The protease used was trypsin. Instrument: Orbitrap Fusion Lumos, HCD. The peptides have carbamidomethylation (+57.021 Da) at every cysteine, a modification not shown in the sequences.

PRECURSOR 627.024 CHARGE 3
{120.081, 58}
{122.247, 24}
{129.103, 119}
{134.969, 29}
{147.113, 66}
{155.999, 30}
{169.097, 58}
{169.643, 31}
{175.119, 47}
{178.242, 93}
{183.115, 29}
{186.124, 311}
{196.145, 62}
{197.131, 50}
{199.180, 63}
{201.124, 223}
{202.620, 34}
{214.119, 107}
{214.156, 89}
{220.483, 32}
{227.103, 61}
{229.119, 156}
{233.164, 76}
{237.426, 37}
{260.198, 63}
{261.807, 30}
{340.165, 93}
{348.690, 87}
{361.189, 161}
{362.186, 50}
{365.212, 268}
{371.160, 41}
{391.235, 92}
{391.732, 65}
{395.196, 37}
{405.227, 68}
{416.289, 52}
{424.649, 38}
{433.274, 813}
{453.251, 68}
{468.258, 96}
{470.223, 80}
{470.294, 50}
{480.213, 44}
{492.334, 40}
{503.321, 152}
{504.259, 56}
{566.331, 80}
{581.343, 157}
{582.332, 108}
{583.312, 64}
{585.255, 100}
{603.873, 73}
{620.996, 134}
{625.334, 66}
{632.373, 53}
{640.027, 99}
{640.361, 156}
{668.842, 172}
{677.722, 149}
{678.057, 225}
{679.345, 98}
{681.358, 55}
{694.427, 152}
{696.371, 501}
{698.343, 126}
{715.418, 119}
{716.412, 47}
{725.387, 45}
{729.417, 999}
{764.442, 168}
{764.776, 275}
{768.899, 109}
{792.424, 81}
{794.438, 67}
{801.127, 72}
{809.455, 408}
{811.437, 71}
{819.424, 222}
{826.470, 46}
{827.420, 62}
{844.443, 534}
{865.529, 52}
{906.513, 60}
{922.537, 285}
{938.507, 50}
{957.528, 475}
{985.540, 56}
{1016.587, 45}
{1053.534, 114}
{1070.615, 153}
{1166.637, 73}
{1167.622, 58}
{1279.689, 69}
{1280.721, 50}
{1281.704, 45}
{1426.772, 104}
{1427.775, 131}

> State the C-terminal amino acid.
K (lysine).

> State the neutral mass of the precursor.
(m/z − 1.00728) × 3 = 1878.050 Da.

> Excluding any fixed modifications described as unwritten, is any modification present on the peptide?
Negative.

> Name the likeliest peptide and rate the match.
DIKPQNLLIDPESGVLK
Assignment confidence: very high

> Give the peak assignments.
ion	m/z
y1-H2O	129.10
y1	147.11
a2	201.12
internal PE	227.10
b2	229.12
y2	260.20
internal PQN	340.17
b6++	348.69
y7++	365.21
internal PESG	371.16
b7++	405.23
y4	416.29
internal PQNL	453.25
internal KPQN	468.26
internal PESGV	470.22
y5	503.32
internal PQNLL	566.33
b5	582.33
internal PESGVL	583.31
b6-NH3	679.35
b6	696.37
y7	729.42
b7-NH3	792.42
b7	809.46
y8-NH3	827.42
y8	844.44
b8	922.54
y9	957.53
y10	1070.62
y12-NH3	1280.72

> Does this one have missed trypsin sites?
No missed sites.

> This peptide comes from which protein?
Glycogen synthase kinase-3 (gsk-3, Q9U2Q9), residues 161 to 177.